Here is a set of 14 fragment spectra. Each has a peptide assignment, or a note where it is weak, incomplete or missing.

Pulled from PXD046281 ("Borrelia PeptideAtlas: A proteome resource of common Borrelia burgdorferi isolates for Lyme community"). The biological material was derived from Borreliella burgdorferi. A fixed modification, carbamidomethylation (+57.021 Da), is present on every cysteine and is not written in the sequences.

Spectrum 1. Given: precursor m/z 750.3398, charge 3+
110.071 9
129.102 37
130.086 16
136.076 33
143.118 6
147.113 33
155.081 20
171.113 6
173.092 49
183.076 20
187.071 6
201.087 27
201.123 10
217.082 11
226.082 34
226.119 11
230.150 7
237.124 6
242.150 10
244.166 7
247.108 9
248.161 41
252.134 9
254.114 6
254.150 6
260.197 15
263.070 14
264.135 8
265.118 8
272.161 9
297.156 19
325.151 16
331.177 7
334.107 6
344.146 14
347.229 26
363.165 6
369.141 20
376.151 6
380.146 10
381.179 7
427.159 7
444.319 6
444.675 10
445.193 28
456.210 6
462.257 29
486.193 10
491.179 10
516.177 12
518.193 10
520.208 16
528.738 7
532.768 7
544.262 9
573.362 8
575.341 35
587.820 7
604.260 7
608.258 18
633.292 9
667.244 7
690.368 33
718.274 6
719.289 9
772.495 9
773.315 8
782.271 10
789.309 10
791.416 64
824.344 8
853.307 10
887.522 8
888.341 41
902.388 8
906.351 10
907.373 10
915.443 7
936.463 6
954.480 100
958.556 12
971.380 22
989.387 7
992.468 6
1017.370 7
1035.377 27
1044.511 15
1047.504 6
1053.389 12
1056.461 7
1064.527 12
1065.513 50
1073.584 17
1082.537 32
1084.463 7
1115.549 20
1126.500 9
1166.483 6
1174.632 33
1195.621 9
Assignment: EAADM(+15.99)KEDM(+15.99)IQYTDLDVTK with an M+1 precursor, very strong
Precursor neutral mass: 2247.998 Da (M+1 peak) | Residues whose order the peaks leave open: E1-A2, A3-D8
Ions assigned: y1-H2O = 129.102, y1-NH3 = 130.086, immonium Y = 136.076, y1 = 147.113, a2 = 173.092, b2-H2O = 183.076, int. AD = 187.071, b2 = 201.087, int. VT = 201.123, int. TD = 217.082, y2-H2O = 230.150, int. YT-CO = 237.124, int. IQ = 242.150, int. YT-H2O = 247.108, y2 = 248.161, b3-H2O = 254.114, int. DM(+15.99) = 263.070, int. YT = 265.118, int. ADM(+15.99) = 334.107, int. DLD = 344.146, y3 = 347.229, b4-H2O = 369.141, int. DM(+15.99)I = 376.151, int. YTD = 380.146, b8-H2O(2+) = 444.675, int. TDLD = 445.193, y4 = 462.257, b5-H2O = 516.177, b9-H2O(2+) = 518.193, int. DM(+15.99)KE = 520.208, y9-H2O(2+) = 532.768, y5 = 575.341, y6 = 690.368, b7-H2O = 773.315, y7 = 791.416, b8-H2O = 888.341, b8 = 906.351, y8-H2O = 936.463, y8 = 954.480, b9-CH4SO = 989.387, b9-H2O = 1035.377, b9 = 1053.389, y9-H2O = 1064.527, y9-NH3 = 1065.513, y9 = 1082.537, b10 = 1166.483, y10 = 1195.621

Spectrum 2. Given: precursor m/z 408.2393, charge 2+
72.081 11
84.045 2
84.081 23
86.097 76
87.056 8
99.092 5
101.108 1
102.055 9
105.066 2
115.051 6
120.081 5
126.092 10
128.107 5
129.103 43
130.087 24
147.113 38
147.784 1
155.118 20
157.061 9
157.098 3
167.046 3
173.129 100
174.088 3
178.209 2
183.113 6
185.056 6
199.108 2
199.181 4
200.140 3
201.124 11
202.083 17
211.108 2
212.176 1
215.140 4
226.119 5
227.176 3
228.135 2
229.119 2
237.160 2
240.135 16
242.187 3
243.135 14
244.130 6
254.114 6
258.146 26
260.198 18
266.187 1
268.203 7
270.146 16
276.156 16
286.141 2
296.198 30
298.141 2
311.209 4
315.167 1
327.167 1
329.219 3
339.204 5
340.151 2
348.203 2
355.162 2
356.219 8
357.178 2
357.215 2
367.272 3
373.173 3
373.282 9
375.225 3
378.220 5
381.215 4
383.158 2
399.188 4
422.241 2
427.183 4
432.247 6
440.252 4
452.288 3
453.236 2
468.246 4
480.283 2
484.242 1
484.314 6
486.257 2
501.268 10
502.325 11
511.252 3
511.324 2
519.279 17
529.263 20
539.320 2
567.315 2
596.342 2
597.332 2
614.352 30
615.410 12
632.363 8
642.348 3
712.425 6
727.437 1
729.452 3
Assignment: (+42.01)-NILGDIK with an M+1 precursor, very strong
Precursor neutral mass: 814.464 Da (M+1 peak) | Residues whose order the peaks leave open: none
Ions assigned: immonium K-NH3 = 84.081, immonium L/I = 86.097, immonium N = 87.056, immonium K = 101.108, y1-H2O = 129.103, y1-NH3 = 130.087, y1 = 147.113, b1 = 157.061, y2-H2O = 242.187, y2 = 260.198, b2 = 270.146, int. LGD = 286.141, y3-H2O = 357.215, y3 = 375.225, b4-H2O = 422.241, y4 = 432.247, b4 = 440.252

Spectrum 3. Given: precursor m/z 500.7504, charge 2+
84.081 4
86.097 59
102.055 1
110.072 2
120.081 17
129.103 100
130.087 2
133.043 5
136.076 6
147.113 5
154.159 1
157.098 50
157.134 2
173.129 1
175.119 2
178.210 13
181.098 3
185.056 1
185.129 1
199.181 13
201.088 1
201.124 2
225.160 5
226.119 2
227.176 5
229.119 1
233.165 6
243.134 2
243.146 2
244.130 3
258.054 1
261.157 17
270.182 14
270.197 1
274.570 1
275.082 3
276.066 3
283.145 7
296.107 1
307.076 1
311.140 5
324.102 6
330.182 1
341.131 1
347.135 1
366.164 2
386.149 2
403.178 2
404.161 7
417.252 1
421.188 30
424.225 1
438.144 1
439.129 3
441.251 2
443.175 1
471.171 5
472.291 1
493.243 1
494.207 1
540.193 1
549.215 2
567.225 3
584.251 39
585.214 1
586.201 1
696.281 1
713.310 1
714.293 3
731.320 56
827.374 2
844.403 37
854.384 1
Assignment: (+42.01)-ILFYCNK with an M+1 precursor, strong
Precursor neutral mass: 999.486 Da (M+1 peak) | Residues whose order the peaks leave open: none
Ions assigned: immonium K-NH3 = 84.081, immonium L/I = 86.097, immonium F = 120.081, y1-H2O = 129.103, y1-NH3 = 130.087, immonium C(cam) = 133.043, immonium Y = 136.076, y1 = 147.113, y2-H2O = 243.146, y2-NH3 = 244.130, y2 = 261.157, int. CN = 275.082, int. FY-CO = 283.145, int. YC-CO = 296.107, int. FY = 311.140, int. YC = 324.102, y5(2+) = 366.164, y3-H2O = 403.178, y3-NH3 = 404.161, y3 = 421.188, int. LFY = 424.225, int. YCN = 438.144, int. FYC = 471.171, y4-NH3 = 567.225, y4 = 584.251, int. FYCN = 585.214, y5-NH3 = 714.293, y5 = 731.320, y6-NH3 = 827.374, y6 = 844.403

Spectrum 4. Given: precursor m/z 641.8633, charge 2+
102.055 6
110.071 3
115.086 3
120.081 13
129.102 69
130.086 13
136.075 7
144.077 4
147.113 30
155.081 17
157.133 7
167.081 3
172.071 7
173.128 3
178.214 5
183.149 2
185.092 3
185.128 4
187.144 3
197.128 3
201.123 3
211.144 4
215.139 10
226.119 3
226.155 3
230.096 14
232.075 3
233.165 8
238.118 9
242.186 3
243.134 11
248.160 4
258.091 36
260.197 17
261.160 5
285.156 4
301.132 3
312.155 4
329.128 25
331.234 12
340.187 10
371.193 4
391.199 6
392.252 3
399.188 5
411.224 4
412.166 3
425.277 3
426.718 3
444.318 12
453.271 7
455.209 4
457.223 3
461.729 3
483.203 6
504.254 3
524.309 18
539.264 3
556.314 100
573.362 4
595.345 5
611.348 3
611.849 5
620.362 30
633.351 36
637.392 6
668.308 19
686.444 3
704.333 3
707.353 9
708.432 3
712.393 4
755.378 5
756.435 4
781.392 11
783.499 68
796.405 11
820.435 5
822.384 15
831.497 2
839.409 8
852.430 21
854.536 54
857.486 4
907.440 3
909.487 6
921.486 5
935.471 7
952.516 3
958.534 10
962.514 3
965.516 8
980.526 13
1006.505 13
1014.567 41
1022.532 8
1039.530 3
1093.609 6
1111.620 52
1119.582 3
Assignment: unidentified
Precursor neutral mass: 1281.712 Da

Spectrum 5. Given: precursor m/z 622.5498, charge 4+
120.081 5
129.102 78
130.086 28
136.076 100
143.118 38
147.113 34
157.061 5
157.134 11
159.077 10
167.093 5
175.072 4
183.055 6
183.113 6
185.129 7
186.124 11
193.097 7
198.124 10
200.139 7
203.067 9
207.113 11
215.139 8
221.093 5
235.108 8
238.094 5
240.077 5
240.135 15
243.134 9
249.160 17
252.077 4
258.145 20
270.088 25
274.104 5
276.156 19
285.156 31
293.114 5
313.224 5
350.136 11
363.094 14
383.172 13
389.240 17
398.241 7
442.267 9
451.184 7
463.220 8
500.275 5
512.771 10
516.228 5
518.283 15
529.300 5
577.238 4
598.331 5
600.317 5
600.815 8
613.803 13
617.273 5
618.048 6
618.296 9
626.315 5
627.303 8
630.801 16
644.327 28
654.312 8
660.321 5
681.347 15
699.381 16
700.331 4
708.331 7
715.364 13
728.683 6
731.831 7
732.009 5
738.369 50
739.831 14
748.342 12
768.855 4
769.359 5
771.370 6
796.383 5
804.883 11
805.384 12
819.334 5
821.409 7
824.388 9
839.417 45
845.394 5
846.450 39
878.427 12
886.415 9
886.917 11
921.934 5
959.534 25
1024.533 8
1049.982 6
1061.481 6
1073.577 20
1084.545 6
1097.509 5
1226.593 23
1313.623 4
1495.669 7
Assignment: unidentified
Precursor neutral mass: 2486.170 Da

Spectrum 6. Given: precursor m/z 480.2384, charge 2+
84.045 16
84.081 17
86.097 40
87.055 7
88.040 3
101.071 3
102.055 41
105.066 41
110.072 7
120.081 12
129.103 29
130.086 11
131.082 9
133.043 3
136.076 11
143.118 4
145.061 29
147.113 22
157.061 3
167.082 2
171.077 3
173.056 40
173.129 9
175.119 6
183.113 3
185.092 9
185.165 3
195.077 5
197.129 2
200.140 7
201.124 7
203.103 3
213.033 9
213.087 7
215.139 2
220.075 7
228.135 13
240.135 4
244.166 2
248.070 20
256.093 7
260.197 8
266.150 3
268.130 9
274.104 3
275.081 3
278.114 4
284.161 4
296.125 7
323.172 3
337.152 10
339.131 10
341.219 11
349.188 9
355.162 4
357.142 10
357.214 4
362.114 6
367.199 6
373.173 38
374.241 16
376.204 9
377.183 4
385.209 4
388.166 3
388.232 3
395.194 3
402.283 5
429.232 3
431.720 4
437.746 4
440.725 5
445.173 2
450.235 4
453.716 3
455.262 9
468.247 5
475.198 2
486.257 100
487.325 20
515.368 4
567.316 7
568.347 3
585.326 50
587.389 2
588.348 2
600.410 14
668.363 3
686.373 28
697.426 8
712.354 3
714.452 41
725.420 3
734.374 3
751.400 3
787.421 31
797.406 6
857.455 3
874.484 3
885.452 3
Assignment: SGIDLPN(+0.98)N(+0.98)K, very strong
Precursor neutral mass: 958.462 Da | Residues whose order the peaks leave open: S1-G2, I3-D4, P6-N8
Ions assigned: immonium K-NH3 = 84.081, immonium L/I = 86.097, immonium D = 88.040, y1-H2O = 129.103, y1-NH3 = 130.086, b2 = 145.061, y1 = 147.113, b3-H2O = 240.135, b4-H2O = 355.162, b4 = 373.173, b5-H2O = 468.247, b5 = 486.257, y7-H2O = 797.406

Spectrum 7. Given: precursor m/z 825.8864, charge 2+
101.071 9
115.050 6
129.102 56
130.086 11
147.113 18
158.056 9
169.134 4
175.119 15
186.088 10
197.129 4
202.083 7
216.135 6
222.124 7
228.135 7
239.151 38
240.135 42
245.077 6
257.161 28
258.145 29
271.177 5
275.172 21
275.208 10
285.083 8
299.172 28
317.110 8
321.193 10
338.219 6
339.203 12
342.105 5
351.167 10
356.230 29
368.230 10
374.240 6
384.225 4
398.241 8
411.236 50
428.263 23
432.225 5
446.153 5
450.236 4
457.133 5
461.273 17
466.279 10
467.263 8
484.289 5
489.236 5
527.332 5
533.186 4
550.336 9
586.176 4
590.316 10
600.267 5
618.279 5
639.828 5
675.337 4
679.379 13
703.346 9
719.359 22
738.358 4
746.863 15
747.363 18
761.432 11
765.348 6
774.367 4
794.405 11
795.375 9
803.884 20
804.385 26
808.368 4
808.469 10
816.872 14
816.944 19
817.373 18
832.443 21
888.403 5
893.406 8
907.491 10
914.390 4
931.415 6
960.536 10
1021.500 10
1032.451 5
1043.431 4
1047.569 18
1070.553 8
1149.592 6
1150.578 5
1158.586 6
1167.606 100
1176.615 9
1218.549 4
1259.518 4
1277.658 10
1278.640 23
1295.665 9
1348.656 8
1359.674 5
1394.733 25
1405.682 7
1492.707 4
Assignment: no peptide assigned
Precursor neutral mass: 1649.758 Da

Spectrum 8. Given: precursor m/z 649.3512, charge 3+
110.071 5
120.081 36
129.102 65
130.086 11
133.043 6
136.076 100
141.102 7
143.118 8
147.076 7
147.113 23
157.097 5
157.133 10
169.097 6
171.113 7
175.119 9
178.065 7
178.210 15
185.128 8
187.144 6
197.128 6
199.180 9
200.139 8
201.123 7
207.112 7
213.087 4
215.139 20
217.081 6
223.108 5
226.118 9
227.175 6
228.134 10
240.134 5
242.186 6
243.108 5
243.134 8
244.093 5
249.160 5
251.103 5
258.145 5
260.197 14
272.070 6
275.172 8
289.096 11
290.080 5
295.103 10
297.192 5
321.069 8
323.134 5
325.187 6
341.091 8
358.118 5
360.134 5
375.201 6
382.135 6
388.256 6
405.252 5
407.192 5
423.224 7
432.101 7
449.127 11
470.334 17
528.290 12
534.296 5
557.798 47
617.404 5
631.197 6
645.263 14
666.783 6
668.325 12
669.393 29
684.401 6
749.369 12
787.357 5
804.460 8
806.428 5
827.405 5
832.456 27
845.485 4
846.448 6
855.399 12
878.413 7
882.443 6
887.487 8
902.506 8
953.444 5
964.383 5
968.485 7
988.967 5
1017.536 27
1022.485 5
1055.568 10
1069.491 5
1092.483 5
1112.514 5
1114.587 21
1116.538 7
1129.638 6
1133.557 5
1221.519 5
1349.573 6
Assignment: KLLADAGYPN(+0.98)GNNFPLLK, very strong
Precursor neutral mass: 1945.032 Da | Residues whose order the peaks leave open: K1-L2, L3-G7
Ions assigned: immonium F = 120.081, y1-H2O = 129.102, y1-NH3 = 130.086, immonium Y = 136.076, y1 = 147.113, y3(2+) = 187.144, b2 = 242.186, int. DAG = 244.093, y2 = 260.197, y4 = 470.334, y10(2+) = 557.798, y5 = 617.404, int. PN(+0.98)GNNF = 645.263, b7 = 669.393, a8 = 804.460, b8 = 832.456, y7 = 845.485, y8 = 902.506, y9 = 1017.536, y10 = 1114.587

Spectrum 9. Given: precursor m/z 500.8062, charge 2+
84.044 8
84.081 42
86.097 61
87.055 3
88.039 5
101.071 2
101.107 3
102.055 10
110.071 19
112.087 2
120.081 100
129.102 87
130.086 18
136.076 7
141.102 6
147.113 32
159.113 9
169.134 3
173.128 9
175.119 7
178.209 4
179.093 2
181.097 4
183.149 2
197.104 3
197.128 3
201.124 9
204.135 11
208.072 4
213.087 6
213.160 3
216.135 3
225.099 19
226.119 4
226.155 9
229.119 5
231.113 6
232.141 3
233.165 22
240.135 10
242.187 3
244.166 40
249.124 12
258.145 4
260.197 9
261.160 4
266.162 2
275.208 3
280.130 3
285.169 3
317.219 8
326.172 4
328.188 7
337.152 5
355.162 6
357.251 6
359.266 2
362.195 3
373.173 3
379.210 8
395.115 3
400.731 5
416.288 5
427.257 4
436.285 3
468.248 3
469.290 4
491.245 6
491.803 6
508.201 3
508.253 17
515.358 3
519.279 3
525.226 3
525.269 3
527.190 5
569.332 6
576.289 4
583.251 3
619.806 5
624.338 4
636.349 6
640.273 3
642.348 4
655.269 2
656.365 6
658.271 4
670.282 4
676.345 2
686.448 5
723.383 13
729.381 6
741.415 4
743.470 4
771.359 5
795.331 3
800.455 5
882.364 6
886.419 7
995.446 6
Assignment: KILDN(+0.98)GVLK, very strong
Precursor neutral mass: 999.598 Da | Residues whose order the peaks leave open: K1-I2, L3-D4
Ions assigned: immonium K-NH3 = 84.081, immonium L/I = 86.097, immonium D = 88.039, a1 = 101.107, y1-H2O = 129.102, y1-NH3 = 130.086, y1 = 147.113, b2 = 242.187, y2 = 260.197, y5(2+) = 266.162, y3 = 359.266, y4 = 416.288, precursor-H2O(2+) = 491.803, b6-H2O = 624.338, b6 = 642.348, b7 = 741.415

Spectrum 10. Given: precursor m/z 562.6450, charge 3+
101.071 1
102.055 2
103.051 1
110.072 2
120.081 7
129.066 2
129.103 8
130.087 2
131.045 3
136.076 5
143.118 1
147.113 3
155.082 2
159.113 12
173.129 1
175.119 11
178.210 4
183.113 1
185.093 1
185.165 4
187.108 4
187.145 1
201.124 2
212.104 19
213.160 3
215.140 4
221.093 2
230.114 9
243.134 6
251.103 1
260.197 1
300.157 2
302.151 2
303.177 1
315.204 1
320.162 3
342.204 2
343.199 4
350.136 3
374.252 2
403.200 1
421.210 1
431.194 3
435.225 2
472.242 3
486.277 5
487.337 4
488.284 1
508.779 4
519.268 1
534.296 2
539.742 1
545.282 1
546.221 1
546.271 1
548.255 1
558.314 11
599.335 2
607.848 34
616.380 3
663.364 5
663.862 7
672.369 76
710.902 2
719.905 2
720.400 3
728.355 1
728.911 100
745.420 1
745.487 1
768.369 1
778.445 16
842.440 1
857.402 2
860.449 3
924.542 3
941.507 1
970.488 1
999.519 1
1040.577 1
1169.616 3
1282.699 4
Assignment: (+42.01)-SVLEVVRDEELAKR with an M+1 precursor, very strong
Precursor neutral mass: 1684.913 Da (M+1 peak) | Residues whose order the peaks leave open: A12-K13
Ions assigned: a1 = 102.055, y1 = 175.119, int. VL-CO = 185.165, a2 = 201.124, int. VL = 213.160, int. LE-CO = 215.140, int. LE = 243.134, b3 = 342.204, y3 = 374.252, y12(3+) = 486.277, y4 = 487.337, y8(2+) = 508.779, y9(2+) = 558.314, y10(2+) = 607.848, y5 = 616.380, y11-H2O(2+) = 663.364, y11-NH3(2+) = 663.862, y11(2+) = 672.369, y12-H2O(2+) = 719.905, y12-NH3(2+) = 720.400, y12(2+) = 728.911, y6 = 745.420, y13(2+) = 778.445, y7-H2O = 842.440, y7 = 860.449, y8-NH3 = 999.519

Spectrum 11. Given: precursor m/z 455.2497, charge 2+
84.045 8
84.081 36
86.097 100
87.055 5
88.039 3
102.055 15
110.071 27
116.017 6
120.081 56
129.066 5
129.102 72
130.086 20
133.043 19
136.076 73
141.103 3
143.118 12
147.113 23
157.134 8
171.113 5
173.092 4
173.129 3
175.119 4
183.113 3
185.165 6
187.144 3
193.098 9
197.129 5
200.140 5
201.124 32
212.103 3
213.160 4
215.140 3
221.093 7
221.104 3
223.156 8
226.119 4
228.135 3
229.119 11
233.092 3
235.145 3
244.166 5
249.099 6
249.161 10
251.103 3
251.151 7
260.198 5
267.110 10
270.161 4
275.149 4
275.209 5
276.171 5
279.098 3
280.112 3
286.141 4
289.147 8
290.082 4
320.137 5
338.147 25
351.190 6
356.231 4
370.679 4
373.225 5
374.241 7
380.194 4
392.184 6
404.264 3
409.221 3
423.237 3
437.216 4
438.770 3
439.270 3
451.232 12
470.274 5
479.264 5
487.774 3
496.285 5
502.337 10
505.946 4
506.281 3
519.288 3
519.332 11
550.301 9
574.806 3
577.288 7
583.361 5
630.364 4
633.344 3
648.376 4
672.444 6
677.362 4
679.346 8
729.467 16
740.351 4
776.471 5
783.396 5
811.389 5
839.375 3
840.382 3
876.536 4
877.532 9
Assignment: unidentified
Precursor neutral mass: 908.485 Da

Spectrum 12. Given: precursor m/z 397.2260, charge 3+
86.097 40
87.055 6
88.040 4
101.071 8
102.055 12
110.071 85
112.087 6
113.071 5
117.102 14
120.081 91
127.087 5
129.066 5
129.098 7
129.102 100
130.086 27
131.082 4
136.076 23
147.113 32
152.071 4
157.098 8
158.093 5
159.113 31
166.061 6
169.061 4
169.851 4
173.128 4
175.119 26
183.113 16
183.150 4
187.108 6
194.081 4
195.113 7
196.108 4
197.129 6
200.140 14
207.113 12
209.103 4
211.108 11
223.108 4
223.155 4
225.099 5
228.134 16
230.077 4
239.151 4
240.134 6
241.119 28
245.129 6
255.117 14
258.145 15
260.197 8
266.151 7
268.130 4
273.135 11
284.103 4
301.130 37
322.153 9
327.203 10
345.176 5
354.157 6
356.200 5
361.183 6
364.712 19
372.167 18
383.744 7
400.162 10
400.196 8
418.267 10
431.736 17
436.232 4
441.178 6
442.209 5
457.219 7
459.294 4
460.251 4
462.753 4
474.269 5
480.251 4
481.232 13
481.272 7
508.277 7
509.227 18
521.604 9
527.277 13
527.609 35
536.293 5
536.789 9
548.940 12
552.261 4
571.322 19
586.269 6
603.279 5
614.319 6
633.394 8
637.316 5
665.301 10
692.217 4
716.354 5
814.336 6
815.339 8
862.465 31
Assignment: unknown
Precursor neutral mass: 1188.656 Da

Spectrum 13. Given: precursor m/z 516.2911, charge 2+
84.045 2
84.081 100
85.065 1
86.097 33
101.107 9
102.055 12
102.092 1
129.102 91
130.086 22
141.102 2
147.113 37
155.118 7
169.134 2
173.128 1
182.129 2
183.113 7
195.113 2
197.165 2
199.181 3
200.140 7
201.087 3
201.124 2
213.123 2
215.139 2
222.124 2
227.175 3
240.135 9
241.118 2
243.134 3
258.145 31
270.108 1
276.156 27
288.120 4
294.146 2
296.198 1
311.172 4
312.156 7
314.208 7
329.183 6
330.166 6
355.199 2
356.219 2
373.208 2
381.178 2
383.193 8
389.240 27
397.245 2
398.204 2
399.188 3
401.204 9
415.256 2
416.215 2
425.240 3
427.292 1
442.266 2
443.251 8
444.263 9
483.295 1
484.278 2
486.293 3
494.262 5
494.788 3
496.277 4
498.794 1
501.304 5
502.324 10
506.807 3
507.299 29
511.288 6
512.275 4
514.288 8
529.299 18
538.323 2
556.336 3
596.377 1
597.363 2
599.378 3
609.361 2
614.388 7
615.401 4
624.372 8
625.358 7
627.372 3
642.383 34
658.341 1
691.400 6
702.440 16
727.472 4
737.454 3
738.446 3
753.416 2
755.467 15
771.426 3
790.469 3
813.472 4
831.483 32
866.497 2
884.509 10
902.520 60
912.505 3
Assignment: (+42.01)-STVAKIIEQ with an M+1 precursor, strong
Precursor neutral mass: 1030.568 Da (M+1 peak) | Residues whose order the peaks leave open: S1-V3
Ions assigned: immonium E-H2O = 84.045, immonium K-NH3 = 84.081, immonium L/I = 86.097, immonium K = 101.107, a1 = 102.055, b3-H2O = 312.156, b3 = 330.166, int. IIE = 356.219, a4 = 373.208, b4-H2O = 383.193, b4 = 401.204, y8-H2O(2+) = 442.266, y4-H2O = 484.278, a5 = 501.304, b5-H2O = 511.288, b5-NH3 = 512.275, b5 = 529.299, a6 = 614.388, a6 iso1 = 615.401, b6-H2O = 624.372, b6-NH3 = 625.358, b6 = 642.383, a7 = 727.472, b7-H2O = 737.454, b7-NH3 = 738.446, b7 = 755.467, b8-H2O = 866.497, b8 = 884.509

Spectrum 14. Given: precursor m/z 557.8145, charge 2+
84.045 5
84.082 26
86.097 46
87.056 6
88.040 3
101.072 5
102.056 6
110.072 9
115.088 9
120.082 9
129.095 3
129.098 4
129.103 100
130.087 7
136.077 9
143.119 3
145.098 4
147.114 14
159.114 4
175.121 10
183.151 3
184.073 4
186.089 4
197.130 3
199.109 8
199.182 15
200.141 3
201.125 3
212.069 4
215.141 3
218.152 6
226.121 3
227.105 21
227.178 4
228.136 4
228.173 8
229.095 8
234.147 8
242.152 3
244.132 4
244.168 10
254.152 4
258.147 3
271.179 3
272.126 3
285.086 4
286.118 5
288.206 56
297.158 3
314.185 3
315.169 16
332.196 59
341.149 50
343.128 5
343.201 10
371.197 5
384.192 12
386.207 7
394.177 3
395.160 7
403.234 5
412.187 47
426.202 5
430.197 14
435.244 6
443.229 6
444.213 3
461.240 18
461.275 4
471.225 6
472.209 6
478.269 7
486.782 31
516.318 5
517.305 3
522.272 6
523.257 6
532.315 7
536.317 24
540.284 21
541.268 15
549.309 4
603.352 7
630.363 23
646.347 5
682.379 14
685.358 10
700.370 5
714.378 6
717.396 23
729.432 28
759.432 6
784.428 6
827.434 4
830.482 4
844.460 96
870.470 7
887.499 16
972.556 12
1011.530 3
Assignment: (+42.01)-VKDVNLDLR with an M+1 precursor, strong
Precursor neutral mass: 1113.614 Da (M+1 peak) | Residues whose order the peaks leave open: none
Ions assigned: immonium K-NH3 = 84.082, immonium L/I = 86.097, immonium N = 87.056, immonium D = 88.040, y1 = 175.121, y2-NH3 = 271.179, y2 = 288.206, int. KDV = 343.201, y3-NH3 = 386.207, y3 = 403.234, y8-NH3(2+) = 478.269, y8(2+) = 486.782, y4 = 516.318, y5 = 630.363, y6 = 729.432, y7-NH3 = 827.434, y7 = 844.460, y8 = 972.556